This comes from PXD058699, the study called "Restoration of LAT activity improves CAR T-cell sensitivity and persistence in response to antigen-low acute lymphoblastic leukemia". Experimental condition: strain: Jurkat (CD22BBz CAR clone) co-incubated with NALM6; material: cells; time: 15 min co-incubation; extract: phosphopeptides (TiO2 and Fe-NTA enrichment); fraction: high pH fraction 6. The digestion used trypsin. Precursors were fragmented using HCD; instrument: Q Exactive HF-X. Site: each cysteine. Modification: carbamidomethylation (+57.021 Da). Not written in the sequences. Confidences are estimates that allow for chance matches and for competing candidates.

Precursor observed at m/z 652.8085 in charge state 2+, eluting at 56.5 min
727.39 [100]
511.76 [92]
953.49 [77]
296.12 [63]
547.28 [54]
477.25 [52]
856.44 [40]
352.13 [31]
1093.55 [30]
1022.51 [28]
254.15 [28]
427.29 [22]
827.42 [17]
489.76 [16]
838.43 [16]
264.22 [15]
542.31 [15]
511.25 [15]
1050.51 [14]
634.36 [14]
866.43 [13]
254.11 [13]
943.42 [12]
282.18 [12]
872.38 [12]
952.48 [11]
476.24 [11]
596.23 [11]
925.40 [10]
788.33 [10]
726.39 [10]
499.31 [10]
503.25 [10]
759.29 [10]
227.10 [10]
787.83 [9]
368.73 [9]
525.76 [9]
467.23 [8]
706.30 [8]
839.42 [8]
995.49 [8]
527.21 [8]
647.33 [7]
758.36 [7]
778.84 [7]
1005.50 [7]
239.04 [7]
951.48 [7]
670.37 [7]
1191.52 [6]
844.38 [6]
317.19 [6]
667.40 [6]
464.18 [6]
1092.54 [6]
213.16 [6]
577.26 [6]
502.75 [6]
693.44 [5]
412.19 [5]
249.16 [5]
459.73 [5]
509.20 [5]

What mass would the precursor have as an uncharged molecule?
First m/z − 1.00728, then × 2: 1303.602 Da.

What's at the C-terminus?
K (lysine).

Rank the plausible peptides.
IAS[Phospho]PEGQDYLK[Label:2H(4)], 99%

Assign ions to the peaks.
264.22 is y2, 427.29 is y3, 542.31 is y4, 670.37 is y5, 727.39 is y6, 856.44 is y7, 953.49 is y8, 477.25 is y8 2+, 1191.52 is y10, 352.13 is b3, 838.43 is y7-H2O, 839.42 is y7-NH3, 1022.51 is y9-H3PO4, 511.76 is y9-H3PO4 2+, 1093.55 is y10-H3PO4, 547.28 is y10-H3PO4 2+, 254.15 is b3-H3PO4, 943.42 is b9-H3PO4, 227.10 is internal-PE, 239.04 is internal-AS[Phospho], 412.19 is internal-PEGQ, 464.18 is internal-GQDY, 527.21 is internal-PEGQD

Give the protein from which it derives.
RNA-splicing ligase RtcB homolog (RTCB, Q9Y3I0), residues 298 to 308.

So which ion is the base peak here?
m/z 727.39 is labelled y6, which refers to the last 6 residues (GQDYLK), charge 1+.